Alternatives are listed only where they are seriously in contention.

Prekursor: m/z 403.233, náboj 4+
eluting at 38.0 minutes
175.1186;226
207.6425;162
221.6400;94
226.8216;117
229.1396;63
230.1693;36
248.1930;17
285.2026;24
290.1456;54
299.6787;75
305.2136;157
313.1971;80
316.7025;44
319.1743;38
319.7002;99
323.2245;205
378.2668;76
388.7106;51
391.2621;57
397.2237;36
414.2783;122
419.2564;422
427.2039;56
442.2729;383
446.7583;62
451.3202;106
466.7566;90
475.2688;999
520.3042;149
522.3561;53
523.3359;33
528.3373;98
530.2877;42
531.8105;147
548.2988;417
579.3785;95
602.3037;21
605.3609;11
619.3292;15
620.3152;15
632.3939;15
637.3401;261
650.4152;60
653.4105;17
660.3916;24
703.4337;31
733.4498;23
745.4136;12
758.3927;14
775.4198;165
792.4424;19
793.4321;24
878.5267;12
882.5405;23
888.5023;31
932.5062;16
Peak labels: y(1) +R 175.1186 | y(2) +D 290.1456 | y(3) +H 427.2039 | y(5) +PL 637.3401 | y(5)^2+ 319.1743 | y(6)^2+ +R 397.2237 | y(7)^2+ +V 446.7583 | y(8)^2+ +G 475.2688 | y(9)^2+ +I 531.8105 | b(1) +[TMTpro]-N 419.2564 | b(2) +E 548.2988 | y(5)-H2O 619.3292 | y(5)-NH3 620.3152 | y(6)-NH3^2+ 388.7106 | y(8)-NH3 932.5062 | y(8)-NH3^2+ 466.7566 | b(2)-H2O 530.2877 | a(1) 391.2621 | a(2) 520.3042 | internal GVR 313.1971 | intact tag 305.2136
Candidate: [TMTpro]-NEIGVRPLHDR
Assignment confidence: very high
Modifications: a TMTpro tag on the N-terminus
Intensity explained: 59%
Backbone bonds with an ion: 9 of 10
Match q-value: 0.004
Precursor neutral mass: 1608.903 Da
Residues whose order the peaks leave open: P7-L8

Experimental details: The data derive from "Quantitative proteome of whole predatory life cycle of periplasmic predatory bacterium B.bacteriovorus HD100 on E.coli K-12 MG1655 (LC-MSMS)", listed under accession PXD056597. Biological source: Bdellovibrio bacteriovorus HD100. Experimental condition: strain: HD100 and K-12 MG1655; material: cell pellet; genotype: wild type; medium: Ca/HEPES buffer. Protease used: trypsin. Instrument used: Orbitrap Fusion Lumos.